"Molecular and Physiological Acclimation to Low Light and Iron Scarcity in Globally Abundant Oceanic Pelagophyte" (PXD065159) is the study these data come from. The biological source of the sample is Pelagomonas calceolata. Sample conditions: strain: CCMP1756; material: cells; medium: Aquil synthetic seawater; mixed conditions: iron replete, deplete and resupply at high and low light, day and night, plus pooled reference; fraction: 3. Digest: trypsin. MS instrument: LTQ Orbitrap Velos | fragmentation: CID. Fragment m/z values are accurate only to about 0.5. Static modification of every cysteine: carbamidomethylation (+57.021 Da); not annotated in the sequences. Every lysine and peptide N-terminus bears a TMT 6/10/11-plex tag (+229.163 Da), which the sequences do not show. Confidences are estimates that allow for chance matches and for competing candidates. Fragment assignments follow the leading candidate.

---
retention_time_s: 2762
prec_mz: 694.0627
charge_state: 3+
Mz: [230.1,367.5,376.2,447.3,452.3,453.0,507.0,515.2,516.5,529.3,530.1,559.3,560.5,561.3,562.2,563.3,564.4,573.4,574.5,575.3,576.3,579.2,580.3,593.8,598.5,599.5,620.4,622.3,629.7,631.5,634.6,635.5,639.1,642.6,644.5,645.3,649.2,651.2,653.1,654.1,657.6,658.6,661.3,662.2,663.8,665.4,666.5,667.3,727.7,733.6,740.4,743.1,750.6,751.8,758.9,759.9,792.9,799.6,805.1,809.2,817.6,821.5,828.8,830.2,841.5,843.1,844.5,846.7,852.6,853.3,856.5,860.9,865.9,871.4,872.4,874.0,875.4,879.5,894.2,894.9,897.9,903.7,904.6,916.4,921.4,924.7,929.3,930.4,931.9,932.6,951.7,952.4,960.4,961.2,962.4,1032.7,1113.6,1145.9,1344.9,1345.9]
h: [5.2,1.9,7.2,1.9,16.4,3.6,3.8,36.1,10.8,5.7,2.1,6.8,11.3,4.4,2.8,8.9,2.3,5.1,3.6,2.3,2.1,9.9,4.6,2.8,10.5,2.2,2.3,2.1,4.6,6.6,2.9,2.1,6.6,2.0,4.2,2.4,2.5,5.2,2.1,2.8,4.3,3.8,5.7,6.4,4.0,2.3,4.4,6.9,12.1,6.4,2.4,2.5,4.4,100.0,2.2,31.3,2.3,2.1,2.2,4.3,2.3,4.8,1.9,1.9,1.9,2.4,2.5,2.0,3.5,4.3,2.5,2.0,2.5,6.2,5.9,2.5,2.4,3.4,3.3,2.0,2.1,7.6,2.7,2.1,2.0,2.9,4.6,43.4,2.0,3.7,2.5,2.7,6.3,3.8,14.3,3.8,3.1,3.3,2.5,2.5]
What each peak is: y(1) +K at 376.2, y(2) +K at 733.6, y(3) +I at 846.7, y(4) +G at 903.7, y(4)++ at 452.3, y(5) +E at 1032.7, y(6)++ +I at 573.4, y(9)++ +PQM at 751.8, b(3) +M(+15.99)SD at 579.2, b(3) 13C at 580.3, y(4) 13C at 904.6
Suggested sequence: M(+15.99)SDPQMIEGIKK
Posterior probability: 0.99
Other contenders: none in contention
Modified residues: oxidation on M1; Theoretical neutral mass: 2079.1677 Da; Error: -0.7 ppm; Bond coverage: 7 of 11; Measured neutral mass: 2079.166 Da; Residues the ladder does not order: M1-D3, P4-M6